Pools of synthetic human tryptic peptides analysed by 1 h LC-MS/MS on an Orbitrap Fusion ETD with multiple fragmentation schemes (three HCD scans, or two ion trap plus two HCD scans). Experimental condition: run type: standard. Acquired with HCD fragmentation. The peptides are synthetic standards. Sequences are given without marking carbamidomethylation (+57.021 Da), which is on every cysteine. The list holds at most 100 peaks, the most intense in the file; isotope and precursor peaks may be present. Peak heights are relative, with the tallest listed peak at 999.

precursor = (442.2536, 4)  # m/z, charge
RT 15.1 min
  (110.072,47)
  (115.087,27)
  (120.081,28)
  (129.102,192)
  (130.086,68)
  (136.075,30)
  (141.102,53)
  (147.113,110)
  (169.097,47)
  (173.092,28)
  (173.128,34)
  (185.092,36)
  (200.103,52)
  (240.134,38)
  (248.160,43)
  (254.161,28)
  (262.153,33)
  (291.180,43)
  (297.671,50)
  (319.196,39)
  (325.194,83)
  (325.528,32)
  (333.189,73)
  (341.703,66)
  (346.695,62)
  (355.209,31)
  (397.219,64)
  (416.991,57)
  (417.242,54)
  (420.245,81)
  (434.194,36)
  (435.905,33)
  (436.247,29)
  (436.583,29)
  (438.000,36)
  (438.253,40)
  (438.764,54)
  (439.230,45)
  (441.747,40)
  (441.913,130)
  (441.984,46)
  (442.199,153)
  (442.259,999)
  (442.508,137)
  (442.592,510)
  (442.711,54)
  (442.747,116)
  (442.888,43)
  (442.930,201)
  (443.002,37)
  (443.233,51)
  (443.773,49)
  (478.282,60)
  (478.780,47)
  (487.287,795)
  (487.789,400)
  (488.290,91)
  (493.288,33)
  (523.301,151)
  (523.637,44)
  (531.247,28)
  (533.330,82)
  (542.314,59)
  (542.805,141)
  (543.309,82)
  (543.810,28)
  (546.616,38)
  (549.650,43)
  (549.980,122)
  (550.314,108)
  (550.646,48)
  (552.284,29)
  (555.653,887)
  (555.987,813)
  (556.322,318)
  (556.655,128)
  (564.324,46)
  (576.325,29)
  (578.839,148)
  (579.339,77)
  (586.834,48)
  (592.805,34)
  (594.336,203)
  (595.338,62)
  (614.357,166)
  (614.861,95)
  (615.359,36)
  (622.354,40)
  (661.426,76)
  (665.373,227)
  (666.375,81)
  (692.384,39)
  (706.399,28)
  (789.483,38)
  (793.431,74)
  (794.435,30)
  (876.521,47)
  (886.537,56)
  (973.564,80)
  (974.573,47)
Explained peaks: 147.113 y1 +K; 248.160 y2 +T; 319.196 y3 +A; 420.245 y4 +T; 533.330 y5 +I; 661.426 y6 +K; 789.483 y7 +Q; 876.521 y8 +S; 438.764 y8++; 973.564 y9 +P; 487.287 y9++; 325.194 y9+++; 586.834 y11++ +AQ; 622.354 y12++ +A; 706.399 y14++ +PA; 555.653 y16+++ +PR; 416.991 y16++++; 355.209 b3 +TPR; 523.301 b5 +PA; 262.153 b5++; 594.336 b6 +A; 297.671 b6++; 665.373 b7 +A; 333.189 b7++; 793.431 b8 +Q; 397.219 b8++; 129.102 y1-H2O; 130.086 y1-NH3; 478.282 y9-H2O++; 542.314 y10-H2O++; 542.805 y10-NH3++; 576.325 b6-H2O; 438.000 prec-NH3++++; 141.102 int PA-CO; 169.097 int PA; 173.092 int TA; 185.092 int PS; 200.103 int AQ; 240.134 int PAA; 254.161 int PR; 439.230 int PAAAQ; 493.288 int PRPAA; 564.324 int PRPAAA; 325.528 y9+++ iso1; 417.242 y16++++ iso1; 438.253 prec-NH3++++ iso1; 478.780 y9-H2O++ iso1; 487.789 y9++ iso1; 488.290 y9++ iso2; 543.309 y10-NH3++ iso1; 543.810 y10-NH3++ iso2; 555.987 y16+++ iso1; 556.322 y16+++ iso2; 556.655 y16+++ iso3; 595.338 b6 iso1; 666.375 b7 iso1; 794.435 b8 iso1; 974.573 y9 iso1
ID: TPRPAAAQPSQKITATK
Estimated confidence: very strong, 99%
Mass error: +0.4 ppm
Matched intensity: 62%
Precursor neutral mass: 1764.985 Da